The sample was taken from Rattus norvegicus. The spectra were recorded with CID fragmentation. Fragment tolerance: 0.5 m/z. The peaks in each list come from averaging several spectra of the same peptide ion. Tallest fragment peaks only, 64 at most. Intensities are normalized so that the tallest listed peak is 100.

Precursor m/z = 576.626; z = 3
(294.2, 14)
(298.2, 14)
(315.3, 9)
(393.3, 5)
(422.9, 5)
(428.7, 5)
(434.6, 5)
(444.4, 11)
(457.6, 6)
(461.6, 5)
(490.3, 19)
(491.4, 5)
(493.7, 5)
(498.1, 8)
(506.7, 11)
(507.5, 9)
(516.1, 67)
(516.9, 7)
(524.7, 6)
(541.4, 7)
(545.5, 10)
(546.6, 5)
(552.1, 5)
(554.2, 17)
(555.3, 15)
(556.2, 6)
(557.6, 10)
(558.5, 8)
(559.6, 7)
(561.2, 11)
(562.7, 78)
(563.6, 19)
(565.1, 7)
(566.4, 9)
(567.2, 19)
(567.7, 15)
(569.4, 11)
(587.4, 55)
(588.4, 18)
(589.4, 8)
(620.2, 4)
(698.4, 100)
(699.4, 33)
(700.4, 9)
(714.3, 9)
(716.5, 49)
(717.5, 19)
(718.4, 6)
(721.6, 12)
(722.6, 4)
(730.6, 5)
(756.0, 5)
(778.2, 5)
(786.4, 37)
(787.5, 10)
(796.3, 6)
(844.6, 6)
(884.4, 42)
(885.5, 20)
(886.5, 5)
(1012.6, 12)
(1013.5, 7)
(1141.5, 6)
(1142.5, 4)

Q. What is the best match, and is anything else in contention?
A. GRQNLEWKEPPSMR (0.99)

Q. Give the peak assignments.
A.
y5 2+: 294.2
y3: 393.3
y7 2+: 422.9
y4: 490.3
y4 isotope: 491.4
b8 2+ or y8-H2O 2+: 506.7
y8 2+: 516.1
a5: 541.4
b5: 569.4
y5: 587.4
y5 isotope: 588.4
b6: 698.4
b6 isotope: 699.4
y6: 716.5
y6 isotope: 717.5
y7: 844.6
b7: 884.4
b7 isotope: 885.5
b8: 1012.6

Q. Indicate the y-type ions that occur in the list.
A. y3, y4, y5, y6, y7 and y8.

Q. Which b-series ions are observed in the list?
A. b5, b6, b7 and b8.

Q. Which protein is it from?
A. IgG receptor FcRn large subunit p51 (Fcgrt, P13599), residues 194 to 207.

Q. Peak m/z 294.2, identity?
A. For m/z 294.2, the assignment is y5 2+: the last 5 residues (PPSMR), charge 2+.